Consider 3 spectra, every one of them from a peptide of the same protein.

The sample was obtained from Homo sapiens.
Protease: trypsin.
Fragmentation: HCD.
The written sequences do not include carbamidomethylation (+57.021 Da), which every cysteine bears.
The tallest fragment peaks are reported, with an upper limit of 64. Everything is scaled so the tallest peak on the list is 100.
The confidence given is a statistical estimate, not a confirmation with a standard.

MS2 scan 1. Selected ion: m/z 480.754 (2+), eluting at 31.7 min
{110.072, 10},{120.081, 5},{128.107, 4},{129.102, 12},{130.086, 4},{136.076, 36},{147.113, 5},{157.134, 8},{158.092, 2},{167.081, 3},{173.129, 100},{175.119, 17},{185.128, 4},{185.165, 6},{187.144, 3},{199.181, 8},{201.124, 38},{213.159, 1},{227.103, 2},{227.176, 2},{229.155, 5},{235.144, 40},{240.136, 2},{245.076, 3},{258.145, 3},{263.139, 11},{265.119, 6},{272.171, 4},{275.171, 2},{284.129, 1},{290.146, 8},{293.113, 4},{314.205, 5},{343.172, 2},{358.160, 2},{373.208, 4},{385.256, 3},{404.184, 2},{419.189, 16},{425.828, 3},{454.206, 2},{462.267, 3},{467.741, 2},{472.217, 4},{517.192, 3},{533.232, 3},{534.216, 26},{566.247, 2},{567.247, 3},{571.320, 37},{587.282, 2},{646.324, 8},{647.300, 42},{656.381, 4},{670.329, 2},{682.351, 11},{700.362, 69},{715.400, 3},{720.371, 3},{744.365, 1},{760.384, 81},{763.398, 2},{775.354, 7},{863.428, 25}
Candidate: TVIIDEDR, confident
Interpreted peaks: 158.092 = y1-NH3; 173.129 = a2; 175.119 = y1; 185.165 = int. VI-CO; 199.181 = int. II-CO; 201.124 = b2; 213.159 = int. VI; 227.176 = int. II; 245.076 = int. DE; 290.146 = y2; 314.205 = b3; 358.160 = int. IDE; 419.189 = y3; 517.192 = y4-NH3; 534.216 = y4; 647.300 = y5; 760.384 = y6

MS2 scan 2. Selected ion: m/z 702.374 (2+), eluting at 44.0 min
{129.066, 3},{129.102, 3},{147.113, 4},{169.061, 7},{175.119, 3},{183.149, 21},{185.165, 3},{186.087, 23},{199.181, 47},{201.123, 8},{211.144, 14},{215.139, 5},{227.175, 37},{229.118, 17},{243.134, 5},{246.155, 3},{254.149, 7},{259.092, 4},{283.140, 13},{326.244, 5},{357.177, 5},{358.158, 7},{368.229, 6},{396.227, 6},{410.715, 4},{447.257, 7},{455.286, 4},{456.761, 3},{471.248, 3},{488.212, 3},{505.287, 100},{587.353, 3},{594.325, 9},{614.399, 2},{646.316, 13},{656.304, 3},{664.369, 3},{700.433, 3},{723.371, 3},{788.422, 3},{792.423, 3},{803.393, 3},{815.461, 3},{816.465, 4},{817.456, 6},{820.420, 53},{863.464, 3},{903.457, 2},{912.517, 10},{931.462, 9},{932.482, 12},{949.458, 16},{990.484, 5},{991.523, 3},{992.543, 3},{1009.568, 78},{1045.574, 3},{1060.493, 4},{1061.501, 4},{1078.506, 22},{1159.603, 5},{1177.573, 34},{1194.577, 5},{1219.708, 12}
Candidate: LIVEEPEFNSVK, confident
Interpreted peaks: 129.102 = y1-H2O; 147.113 = y1; 199.181 = a2; 227.175 = b2; 326.244 = b3; 358.158 = int. VEE; 410.715 = y7^2; 447.257 = y4; 455.286 = b4; 471.248 = int. IVEE; 488.212 = int. PEFN; 594.325 = y5; 723.371 = y6; 803.393 = y7-NH3; 820.420 = y7; 949.458 = y8; 1060.493 = y9-H2O; 1061.501 = y9-H2O isotope; 1078.506 = y9; 1177.573 = y10

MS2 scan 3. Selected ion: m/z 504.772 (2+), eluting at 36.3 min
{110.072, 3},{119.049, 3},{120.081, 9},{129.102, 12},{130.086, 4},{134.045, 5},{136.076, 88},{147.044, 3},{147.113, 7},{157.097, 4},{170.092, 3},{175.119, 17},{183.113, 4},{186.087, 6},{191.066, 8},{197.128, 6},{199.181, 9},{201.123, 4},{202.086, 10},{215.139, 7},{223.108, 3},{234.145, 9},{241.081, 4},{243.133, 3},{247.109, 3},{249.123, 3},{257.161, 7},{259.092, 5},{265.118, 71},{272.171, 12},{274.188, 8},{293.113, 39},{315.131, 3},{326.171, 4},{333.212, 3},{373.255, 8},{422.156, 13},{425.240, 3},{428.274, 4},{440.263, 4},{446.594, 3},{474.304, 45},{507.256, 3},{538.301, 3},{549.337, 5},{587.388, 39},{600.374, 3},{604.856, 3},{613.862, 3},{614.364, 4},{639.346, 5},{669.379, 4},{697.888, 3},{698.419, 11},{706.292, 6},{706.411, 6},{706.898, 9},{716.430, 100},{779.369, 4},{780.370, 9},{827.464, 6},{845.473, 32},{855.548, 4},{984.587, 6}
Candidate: YEEITVVR, confident
Interpreted peaks: 136.076 = immonium Y; 175.119 = y1; 183.113 = int. TV-H2O; 197.128 = int. IT-H2O; 201.123 = int. TV; 215.139 = int. IT; 241.081 = int. EE-H2O; 243.133 = int. EI; 257.161 = y2-NH3; 259.092 = int. EE; 265.118 = a2; 274.188 = y2; 293.113 = b2; 373.255 = y3; 422.156 = b3; 474.304 = y4; 587.388 = y5; 698.419 = y6-H2O; 716.430 = y6; 827.464 = y7-H2O; 845.473 = y7

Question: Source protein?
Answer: Adhesion G-protein coupled receptor V1 (ADGRV1, Q8WXG9).